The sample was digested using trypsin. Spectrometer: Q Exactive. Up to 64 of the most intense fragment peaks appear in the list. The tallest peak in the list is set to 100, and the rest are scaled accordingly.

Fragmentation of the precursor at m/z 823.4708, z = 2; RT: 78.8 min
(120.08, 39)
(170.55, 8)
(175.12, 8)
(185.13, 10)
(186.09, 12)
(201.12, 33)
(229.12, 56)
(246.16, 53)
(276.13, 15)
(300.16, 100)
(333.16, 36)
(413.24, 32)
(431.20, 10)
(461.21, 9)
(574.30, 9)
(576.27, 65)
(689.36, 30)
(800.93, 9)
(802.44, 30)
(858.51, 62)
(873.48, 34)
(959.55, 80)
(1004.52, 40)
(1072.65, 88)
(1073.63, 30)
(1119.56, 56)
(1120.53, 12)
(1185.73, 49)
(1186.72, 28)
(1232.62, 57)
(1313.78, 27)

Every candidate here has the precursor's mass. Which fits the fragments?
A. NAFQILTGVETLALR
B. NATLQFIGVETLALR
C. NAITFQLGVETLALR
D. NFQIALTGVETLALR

A, which is NAFQILTGVETLALR.

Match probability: 99%
Peak annotations: 120.08 (imm. F), 175.12 (y1), 186.09 (b2), 333.16 (b3), 461.21 (b4), 574.30 (b5), 858.51 (y8), 959.55 (y9), 1072.65 (y10), 1185.73 (y11), 1313.78 (y12)